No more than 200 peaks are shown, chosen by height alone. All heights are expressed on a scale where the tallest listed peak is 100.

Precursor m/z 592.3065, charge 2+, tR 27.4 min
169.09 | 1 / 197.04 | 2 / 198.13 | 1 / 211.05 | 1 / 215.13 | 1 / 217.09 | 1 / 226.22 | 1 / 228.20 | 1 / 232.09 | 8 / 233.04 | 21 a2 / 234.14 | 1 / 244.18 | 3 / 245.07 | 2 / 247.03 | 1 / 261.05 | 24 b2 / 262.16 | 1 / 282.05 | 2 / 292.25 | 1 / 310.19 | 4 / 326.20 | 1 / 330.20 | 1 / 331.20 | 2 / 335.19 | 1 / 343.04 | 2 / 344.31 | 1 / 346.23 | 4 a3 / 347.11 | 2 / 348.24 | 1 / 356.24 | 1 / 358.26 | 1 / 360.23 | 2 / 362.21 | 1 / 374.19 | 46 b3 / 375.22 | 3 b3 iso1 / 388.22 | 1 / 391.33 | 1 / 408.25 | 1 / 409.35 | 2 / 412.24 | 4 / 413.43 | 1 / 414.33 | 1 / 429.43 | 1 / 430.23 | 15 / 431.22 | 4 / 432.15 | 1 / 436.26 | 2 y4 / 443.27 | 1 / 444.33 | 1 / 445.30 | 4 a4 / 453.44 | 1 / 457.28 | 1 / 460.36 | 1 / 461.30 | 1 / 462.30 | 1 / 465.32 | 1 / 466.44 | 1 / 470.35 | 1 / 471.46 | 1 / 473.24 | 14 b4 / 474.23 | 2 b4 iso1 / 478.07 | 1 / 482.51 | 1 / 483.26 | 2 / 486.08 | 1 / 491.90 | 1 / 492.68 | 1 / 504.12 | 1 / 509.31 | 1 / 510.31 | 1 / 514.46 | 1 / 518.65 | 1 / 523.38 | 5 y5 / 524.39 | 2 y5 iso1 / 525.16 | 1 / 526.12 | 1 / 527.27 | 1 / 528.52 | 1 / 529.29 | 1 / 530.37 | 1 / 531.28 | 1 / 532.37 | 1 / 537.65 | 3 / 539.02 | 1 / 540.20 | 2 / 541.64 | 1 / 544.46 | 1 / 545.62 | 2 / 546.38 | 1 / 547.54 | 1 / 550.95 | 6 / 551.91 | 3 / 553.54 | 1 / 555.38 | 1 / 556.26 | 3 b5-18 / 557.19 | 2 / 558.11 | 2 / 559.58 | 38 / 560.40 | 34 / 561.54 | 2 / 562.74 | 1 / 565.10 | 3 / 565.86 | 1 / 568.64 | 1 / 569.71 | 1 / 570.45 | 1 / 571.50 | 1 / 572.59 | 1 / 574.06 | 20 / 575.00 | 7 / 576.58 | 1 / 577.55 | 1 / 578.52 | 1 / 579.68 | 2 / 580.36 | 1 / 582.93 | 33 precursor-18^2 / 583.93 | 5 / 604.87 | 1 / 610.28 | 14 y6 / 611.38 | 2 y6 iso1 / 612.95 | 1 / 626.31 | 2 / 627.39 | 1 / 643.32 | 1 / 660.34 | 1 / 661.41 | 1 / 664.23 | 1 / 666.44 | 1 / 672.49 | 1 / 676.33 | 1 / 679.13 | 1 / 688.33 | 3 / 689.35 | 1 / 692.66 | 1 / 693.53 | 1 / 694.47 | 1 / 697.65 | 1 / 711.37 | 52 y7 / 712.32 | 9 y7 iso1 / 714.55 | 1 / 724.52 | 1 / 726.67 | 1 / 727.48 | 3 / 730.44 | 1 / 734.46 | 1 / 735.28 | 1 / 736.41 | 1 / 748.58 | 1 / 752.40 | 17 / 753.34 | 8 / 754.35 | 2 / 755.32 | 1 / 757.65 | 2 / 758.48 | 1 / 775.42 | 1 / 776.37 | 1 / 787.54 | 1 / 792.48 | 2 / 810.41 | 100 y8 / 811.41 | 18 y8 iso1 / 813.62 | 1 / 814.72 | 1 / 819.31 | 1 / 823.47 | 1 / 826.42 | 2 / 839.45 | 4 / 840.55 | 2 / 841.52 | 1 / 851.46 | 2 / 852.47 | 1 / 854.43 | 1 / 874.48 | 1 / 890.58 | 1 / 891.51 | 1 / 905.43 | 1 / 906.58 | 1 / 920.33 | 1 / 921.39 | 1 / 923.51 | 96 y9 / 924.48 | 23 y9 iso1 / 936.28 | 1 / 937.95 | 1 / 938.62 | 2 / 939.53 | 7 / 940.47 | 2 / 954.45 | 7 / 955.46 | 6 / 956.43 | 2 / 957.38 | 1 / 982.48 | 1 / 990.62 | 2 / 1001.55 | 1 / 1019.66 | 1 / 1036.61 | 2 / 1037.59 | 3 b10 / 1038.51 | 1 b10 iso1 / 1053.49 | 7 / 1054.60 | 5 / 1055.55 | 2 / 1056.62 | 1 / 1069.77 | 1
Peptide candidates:
* M(+15.99)IIVTSSTGMK, high, 99%
PTMs: oxidation on M1
Chemical formula: C49H90N12O17S2
Calculated monoisotopic mass: 1182.5988 Da
Error: -0.3 ppm
Intensity explained: 56%
Residues whose order the peaks leave open: M1-I2, T8-M10

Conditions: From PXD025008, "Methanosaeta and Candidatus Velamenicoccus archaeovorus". Proteins were digested with trypsin. Fragmentation was carried out by CID, with LTQ Orbitrap Velos as the instrument. Fragment tolerance: 0.5 m/z.